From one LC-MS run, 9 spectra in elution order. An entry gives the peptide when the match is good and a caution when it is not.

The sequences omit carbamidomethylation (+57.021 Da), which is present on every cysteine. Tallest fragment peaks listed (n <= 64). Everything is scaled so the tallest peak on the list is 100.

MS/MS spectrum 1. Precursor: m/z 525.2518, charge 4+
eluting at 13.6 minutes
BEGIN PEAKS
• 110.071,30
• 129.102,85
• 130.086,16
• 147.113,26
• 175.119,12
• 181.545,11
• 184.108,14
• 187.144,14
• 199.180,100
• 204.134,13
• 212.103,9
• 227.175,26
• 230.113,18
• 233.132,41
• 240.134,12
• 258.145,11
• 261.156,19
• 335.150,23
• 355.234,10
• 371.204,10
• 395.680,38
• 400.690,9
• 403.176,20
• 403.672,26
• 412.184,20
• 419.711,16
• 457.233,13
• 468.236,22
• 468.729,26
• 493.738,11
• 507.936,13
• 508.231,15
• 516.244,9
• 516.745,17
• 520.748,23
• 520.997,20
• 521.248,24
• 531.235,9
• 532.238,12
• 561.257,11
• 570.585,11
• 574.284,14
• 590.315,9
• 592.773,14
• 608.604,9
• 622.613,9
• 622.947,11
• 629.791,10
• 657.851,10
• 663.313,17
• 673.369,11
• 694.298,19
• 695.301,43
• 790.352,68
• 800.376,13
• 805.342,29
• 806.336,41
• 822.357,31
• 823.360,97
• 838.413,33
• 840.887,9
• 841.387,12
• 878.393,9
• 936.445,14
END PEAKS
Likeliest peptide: KKCPSTHSEELHDCIQK selected as M+1 (99%)
Formula: C86H141N27O30S2; Residues the ladder does not order: P4-H7, S8-E10, D13-C14, I15-Q16
Fragment assignments: {"110.071": "Imm-H", "129.102": "b2++", "130.086": "y1-NH3+", "147.113": "y1+", "258.145": "y2-NH3+", "400.690": "y6++", "457.233": "y7++", "520.748": "precursor-NH3++++", "520.997": "precursor-NH3++++ iso1", "521.248": "precursor-NH3++++ iso2", "570.585": "b14+++", "592.773": "b10++", "629.791": "y10++", "663.313": "y5+", "800.376": "y6+", "840.887": "y14++", "841.387": "y14++ iso1"}

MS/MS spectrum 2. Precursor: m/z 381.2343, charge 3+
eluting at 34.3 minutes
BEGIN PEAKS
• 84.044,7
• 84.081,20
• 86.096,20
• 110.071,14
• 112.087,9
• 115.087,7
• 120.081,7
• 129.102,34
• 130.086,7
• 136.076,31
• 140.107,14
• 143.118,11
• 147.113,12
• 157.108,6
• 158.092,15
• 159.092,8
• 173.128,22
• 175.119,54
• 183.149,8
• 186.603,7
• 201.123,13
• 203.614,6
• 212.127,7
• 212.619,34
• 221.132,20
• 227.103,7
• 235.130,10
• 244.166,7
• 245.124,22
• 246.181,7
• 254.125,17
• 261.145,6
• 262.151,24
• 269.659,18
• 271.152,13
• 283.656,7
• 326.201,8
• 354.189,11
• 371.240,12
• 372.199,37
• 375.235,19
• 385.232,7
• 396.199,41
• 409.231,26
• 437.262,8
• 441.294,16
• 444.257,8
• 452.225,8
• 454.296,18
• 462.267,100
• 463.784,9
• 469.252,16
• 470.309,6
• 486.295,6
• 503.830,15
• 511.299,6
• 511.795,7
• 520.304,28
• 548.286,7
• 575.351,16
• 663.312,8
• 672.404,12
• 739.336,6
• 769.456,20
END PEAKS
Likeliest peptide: AVRPK[Propionyl]VLM[Oxidation]R (25%)
Fragment assignments: {"86.096": "Imm-L/I", "112.087": "Imm-R-NH3", "143.118": "a2+", "157.108": "y1-H2O+", "158.092": "y1-NH3+", "175.119": "y1+", "371.240": "y3-CH4SO+", "375.235": "precursor-H2O+++", "454.296": "y7-CH4SO++", "470.309": "y4-CH4SO+", "486.295": "y7++"}

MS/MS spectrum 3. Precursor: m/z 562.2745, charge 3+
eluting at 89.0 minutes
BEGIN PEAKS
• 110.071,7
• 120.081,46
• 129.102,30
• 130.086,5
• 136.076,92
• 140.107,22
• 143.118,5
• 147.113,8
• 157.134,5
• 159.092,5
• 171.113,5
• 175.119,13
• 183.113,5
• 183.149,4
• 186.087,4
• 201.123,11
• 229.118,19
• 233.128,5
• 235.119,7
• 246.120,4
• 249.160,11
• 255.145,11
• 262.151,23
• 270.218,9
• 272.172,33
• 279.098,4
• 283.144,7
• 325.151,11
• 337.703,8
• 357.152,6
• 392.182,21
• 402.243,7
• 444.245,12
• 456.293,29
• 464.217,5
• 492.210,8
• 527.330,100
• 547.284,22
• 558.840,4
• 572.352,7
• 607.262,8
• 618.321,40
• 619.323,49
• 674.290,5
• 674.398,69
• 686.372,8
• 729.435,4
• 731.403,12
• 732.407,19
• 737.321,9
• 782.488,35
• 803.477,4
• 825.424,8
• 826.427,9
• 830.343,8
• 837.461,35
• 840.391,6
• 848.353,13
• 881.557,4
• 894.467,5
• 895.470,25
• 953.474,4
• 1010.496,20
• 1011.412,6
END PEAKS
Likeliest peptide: SSGPYGGGGQYFAK[Propionyl]PR (40%)
Fragment assignments: {"120.081": "Imm-F", "136.076": "Imm-Y", "175.119": "y1+", "186.087": "GQ internal", "255.145": "y2-NH3+", "272.172": "y2+", "337.703": "y5++", "456.293": "y3+", "464.217": "a5+", "492.210": "b5+", "527.330": "y4+", "674.398": "y5+", "830.343": "b10-H2O+", "837.461": "y6+", "848.353": "b10+", "1011.412": "b11+"}

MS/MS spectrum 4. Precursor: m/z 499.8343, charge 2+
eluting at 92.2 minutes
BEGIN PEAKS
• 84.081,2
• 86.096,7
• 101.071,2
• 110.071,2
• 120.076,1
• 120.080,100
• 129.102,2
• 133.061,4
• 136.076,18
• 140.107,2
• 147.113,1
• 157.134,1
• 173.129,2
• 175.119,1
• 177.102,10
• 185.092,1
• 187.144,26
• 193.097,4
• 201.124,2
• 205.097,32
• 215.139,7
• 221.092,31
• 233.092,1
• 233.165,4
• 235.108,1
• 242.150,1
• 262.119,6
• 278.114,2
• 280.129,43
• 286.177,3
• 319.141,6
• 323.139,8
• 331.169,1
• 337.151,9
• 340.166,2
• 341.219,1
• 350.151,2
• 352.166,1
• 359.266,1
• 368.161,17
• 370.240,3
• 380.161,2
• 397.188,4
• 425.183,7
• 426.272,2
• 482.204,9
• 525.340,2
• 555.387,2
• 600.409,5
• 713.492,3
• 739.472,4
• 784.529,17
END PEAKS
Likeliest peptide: TIAIGK[Propionyl]VLK (75%)
Fragment assignments: {"84.081": "Imm-K-NH3", "86.096": "Imm-L/I", "129.102": "y1-H2O+", "147.113": "y1+", "187.144": "a2+", "215.139": "b2+", "286.177": "b3+", "359.266": "y3+", "370.240": "b7++", "600.409": "y5+", "713.492": "y6+", "739.472": "b7+", "784.529": "y7+"}

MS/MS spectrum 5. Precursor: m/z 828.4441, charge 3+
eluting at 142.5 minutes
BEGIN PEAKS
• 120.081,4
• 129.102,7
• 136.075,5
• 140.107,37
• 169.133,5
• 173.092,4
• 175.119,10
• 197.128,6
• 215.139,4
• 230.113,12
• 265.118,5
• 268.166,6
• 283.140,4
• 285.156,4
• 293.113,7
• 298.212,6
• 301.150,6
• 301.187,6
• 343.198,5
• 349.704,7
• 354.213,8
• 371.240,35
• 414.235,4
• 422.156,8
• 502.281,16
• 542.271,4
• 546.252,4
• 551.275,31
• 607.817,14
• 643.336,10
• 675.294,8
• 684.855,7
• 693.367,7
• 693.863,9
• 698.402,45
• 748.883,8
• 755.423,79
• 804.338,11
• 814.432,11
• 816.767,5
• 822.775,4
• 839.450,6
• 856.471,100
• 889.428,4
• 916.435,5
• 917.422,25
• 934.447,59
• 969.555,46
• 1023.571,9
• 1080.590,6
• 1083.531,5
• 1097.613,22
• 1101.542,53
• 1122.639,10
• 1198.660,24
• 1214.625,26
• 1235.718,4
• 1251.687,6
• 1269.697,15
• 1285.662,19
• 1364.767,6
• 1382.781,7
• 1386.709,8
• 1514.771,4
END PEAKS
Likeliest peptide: KGDSSAEELK[Propionyl]LATQLTGPVMPVR (90%)
Formula: C107H183N29O36S; Precursor mass error: +0.1 ppm; Residues the ladder does not order: K1-D3, S4-A6, P18-V19, P21-V22
Fragment assignments: {"169.133": "PV-CO internal", "173.092": "AT internal", "175.119": "y1+", "197.128": "PV internal", "215.139": "LT internal", "230.113": "TQ internal", "265.118": "b6-NH3++", "283.140": "b3-H2O+", "298.212": "LK[Propionyl] internal", "301.150": "b3+", "343.198": "TQL internal", "349.704": "y6++", "354.213": "y3-NH3+", "371.240": "y3+", "414.235": "LATQ internal", "502.281": "y4+", "542.271": "b10-H2O++", "546.252": "b6+", "551.275": "b10++", "607.817": "b11++", "643.336": "b12++", "675.294": "b7+", "684.855": "b13-H2O++", "693.863": "b13++", "698.402": "y6+", "748.883": "b14-H2O++", "755.423": "y7+", "804.338": "b8+", "814.432": "b15++", "822.775": "precursor-NH3+++", "839.450": "y8-NH3+", "856.471": "y8+", "889.428": "a9+", "917.422": "b9+", "969.555": "y9+", "1080.590": "y10-NH3+", "1083.531": "b10-H2O+", "1097.613": "y10+", "1101.542": "b10+", "1198.660": "y11+", "1214.625": "b11+", "1251.687": "y12-H2O+", "1269.697": "y12+", "1285.662": "b12+", "1364.767": "y13-H2O+", "1382.781": "y13+", "1386.709": "b13+", "1514.771": "b14+"}

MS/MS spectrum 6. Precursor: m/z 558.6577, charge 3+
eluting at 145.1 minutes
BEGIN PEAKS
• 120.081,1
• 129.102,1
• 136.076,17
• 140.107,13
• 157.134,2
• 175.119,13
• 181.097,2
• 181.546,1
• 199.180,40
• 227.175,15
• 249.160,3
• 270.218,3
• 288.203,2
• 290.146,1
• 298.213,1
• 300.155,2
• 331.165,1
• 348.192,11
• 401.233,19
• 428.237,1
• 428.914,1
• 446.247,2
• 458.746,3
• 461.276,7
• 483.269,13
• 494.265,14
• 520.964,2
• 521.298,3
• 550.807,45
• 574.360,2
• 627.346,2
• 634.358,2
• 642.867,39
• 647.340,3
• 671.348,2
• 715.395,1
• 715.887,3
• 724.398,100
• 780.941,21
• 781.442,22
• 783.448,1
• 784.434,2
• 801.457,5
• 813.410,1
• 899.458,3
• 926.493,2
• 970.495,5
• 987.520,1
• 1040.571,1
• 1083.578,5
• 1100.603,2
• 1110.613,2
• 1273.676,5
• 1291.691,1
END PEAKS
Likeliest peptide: LLYK[Propionyl]LADLIERDR (90%)
Formula: C76H128N20O22; Precursor mass error: +0.0 ppm; Residues the ladder does not order: L8-E10
Fragment assignments: {"136.076": "Imm-Y", "175.119": "y1+", "199.180": "a2+", "227.175": "b2+", "270.218": "K[Propionyl]L-CO internal", "290.146": "y2+", "298.213": "K[Propionyl]L internal", "300.155": "LAD internal", "348.192": "YK[Propionyl] internal", "401.233": "y6++", "428.237": "y3-H2O+", "428.914": "y10+++", "446.247": "y3+", "458.746": "y7++", "461.276": "LYK[Propionyl] internal", "483.269": "y11+++", "494.265": "y8++", "520.964": "y12+++", "521.298": "y12+++ iso1", "550.807": "y9++", "574.360": "b4+", "634.358": "y10-NH3++", "642.867": "y10++", "671.348": "y5-NH3+", "715.395": "y11-H2O++", "715.887": "y11-NH3++", "724.398": "y11++", "780.941": "y12++", "781.442": "y12++ iso1", "783.448": "y6-H2O+", "784.434": "y6-NH3+", "801.457": "y6+", "899.458": "y7-NH3+", "970.495": "y8-NH3+", "987.520": "y8+", "1083.578": "y9-NH3+", "1100.603": "y9+"}

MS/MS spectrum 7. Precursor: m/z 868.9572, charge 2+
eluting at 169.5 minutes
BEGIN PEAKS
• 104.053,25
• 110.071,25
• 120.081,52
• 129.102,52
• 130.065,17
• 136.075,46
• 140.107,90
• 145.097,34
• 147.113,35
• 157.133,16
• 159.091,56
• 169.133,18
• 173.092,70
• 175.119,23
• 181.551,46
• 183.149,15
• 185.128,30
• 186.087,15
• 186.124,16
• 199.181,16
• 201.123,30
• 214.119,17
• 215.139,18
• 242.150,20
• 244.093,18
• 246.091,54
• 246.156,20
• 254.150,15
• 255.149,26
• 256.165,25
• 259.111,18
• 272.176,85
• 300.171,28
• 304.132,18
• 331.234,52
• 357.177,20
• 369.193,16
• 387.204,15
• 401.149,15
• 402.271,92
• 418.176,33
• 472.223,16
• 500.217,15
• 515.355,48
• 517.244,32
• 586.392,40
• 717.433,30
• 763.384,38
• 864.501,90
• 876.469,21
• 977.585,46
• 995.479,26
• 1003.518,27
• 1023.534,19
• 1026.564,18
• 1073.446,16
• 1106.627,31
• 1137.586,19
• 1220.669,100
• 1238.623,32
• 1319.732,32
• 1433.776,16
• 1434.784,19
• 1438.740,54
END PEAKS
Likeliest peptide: TAMNVNEIFMAIAK[Propionyl]K (90%)
Formula: C77H129N19O22S2; Precursor mass error: -0.1 ppm; Residues the ladder does not order: T1-A2
Fragment assignments: {"104.053": "Imm-M", "120.081": "Imm-F", "129.102": "y1-H2O+", "145.097": "a2+", "147.113": "y1+", "157.133": "AI-CO internal", "173.092": "b2+", "185.128": "AI internal", "186.124": "NV-CO internal", "214.119": "NV internal", "244.093": "NE internal", "246.091": "MN internal", "256.165": "AK[Propionyl] internal", "304.132": "b3+", "331.234": "y2+", "357.177": "NEI internal", "387.204": "MAIA internal", "401.149": "b4-NH3+", "402.271": "y3+", "418.176": "b4+", "500.217": "b5-NH3+", "515.355": "y4+", "517.244": "b5+", "586.392": "y5+", "717.433": "y6+", "864.501": "y7+", "977.585": "y8+", "1106.627": "y9+", "1220.669": "y10+", "1319.732": "y11+", "1433.776": "y12+", "1434.784": "y12+ iso1"}

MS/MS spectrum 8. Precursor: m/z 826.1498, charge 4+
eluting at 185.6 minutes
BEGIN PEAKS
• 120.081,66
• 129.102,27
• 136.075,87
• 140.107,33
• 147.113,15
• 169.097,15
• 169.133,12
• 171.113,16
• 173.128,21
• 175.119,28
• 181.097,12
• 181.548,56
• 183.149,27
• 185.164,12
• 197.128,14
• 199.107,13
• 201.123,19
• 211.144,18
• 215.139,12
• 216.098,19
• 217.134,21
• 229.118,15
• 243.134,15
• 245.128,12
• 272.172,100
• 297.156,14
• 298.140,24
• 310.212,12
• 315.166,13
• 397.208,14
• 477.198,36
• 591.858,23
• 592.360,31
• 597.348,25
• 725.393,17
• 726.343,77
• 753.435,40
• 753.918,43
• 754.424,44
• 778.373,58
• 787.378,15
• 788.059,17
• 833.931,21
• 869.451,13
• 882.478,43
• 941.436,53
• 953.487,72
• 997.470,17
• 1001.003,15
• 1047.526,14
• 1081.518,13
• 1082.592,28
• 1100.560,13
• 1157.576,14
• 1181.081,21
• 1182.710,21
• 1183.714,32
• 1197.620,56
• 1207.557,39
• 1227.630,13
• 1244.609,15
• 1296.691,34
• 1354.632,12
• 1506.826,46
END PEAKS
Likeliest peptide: TGN[Deamidated]KYNVYPTYDFACPIVDSIEGVTHALR (50%) or TGNKYN[Deamidated]VYPTYDFACPIVDSIEGVTHALR (35%)
The peaks do not settle the modification site.
Fragment assignments for the leading candidate: {"120.081": "Imm-F", "136.075": "Imm-Y", "175.119": "y1+", "310.212": "PIV internal", "477.198": "PTYD internal", "597.348": "y5+", "753.435": "y7+", "753.918": "y14++", "754.424": "y14++ iso1", "778.373": "b7+", "833.931": "y15++", "869.451": "y16++", "882.478": "y8+", "941.436": "b8+", "1082.592": "y10+", "1181.081": "y21++", "1197.620": "y11+", "1296.691": "y12+", "1506.826": "y14+"}

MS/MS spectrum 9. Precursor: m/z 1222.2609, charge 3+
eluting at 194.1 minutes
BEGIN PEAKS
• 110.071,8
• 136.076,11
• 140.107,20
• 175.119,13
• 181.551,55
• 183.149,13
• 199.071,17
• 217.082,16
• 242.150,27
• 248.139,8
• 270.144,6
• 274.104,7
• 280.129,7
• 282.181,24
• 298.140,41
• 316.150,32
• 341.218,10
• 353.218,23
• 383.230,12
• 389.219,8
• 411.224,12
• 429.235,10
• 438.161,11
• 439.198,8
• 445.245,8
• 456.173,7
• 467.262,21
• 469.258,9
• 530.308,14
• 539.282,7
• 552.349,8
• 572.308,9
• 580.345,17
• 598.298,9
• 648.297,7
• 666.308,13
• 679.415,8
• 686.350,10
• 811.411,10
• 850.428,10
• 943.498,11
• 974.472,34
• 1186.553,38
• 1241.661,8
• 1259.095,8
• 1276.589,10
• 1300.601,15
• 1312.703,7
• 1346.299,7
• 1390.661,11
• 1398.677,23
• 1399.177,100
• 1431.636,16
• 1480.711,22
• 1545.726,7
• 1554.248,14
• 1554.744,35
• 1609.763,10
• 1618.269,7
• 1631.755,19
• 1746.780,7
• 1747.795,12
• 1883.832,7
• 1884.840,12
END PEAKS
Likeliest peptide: ESVLQFYPK[Propionyl]AN[Deamidated]IVAYHDSIMNPDYNVEFFR selected as M+1 (65%) or ESVLQFYPK[Propionyl]ANIVAYHDSIMNPDYNVEFFR selected as M+2 (25%)
A deamidated peptide is hard to tell from a heavier isotope of the unmodified one.
Fragment assignments for the leading candidate: {"110.071": "Imm-H", "136.076": "Imm-Y", "175.119": "y1+", "199.071": "b2-H2O+", "217.082": "b2+", "242.150": "LQ internal", "282.181": "PK[Propionyl] internal", "298.140": "b3-H2O+", "316.150": "b3+", "341.218": "VLQ internal", "353.218": "PK[Propionyl]A internal", "389.219": "LQF internal", "411.224": "b4-H2O+", "429.235": "b4+", "439.198": "QFY internal", "445.245": "YPK[Propionyl] internal", "469.258": "y3+", "539.282": "b5-H2O+", "598.298": "y4+", "686.350": "b6-H2O+", "811.411": "y6+", "974.472": "y7+", "1186.553": "y9+", "1300.601": "y10+", "1390.661": "y23-NH3++", "1399.177": "y23++", "1431.636": "y11+", "1480.711": "y24++", "1545.726": "y25-NH3++", "1554.248": "y25++", "1554.744": "y25++ iso1", "1609.763": "y26-NH3++", "1618.269": "y26++", "1631.755": "y13+", "1746.780": "y14+", "1747.795": "y14+ iso1", "1883.832": "y15+", "1884.840": "y15+ iso1"}

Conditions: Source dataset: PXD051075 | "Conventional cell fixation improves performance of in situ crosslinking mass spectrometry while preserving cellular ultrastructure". Species in the dataset: Escherichia coli and Homo sapiens. Sample conditions: strain: A549; material: cells; treatment: no fixation; dose: 1 mM labeling reagent; time: 30 min labeling; medium: Ham's F-12K with 10% FBS. enzyme=trypsin. Measured on Orbitrap Eclipse (HCD).